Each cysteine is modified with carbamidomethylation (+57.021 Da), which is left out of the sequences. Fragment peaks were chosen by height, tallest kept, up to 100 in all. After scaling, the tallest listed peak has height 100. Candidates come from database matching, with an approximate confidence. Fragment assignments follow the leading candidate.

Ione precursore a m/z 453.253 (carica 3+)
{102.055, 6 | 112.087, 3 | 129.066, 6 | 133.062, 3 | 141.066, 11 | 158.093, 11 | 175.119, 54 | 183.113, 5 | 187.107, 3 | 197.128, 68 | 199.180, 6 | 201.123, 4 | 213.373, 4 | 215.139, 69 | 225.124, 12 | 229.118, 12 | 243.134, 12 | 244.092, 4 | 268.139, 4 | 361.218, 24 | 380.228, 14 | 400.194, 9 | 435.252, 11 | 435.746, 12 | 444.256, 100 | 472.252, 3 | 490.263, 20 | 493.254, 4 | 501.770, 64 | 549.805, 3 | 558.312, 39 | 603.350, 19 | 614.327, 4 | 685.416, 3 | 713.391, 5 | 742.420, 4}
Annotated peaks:
y1 +R 175.12
y3 +SV 361.22
y4 +E 490.26
y5 +I 603.35
y6++ +R 380.23
y7++ +Q 444.26
y8++ +D 501.77
y9++ +L 558.31
b2 +EL 243.13
y1-NH3 158.09
y4-H2O 472.25
y6-NH3 742.42
y7-H2O++ 435.25
y7-NH3++ 435.75
y8-NH3++ 493.25
b2-H2O 225.12
a1 102.06
a2 215.14
internal-SV 187.11
internal-LD-CO 201.12
internal-LD 229.12
internal-DQ 244.09
internal-DQR 400.19
imm R-NH3 112.09
Top candidate: ELLDQRIESVR - 0.99
Monoisotopic mass: 1356.7361 Da
Cleavages seen: 8 of 10
Protein match: Uncharacterized protein (MLI01_28570, A0A4Y4BB27)
Protein positions: 16-26
Precursor neutral mass: 1356.737 Da

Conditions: The material is from Microbacterium sp. Sample details: strain: Viu2A. The digestion used trypsin. Spectra from Q Exactive HF.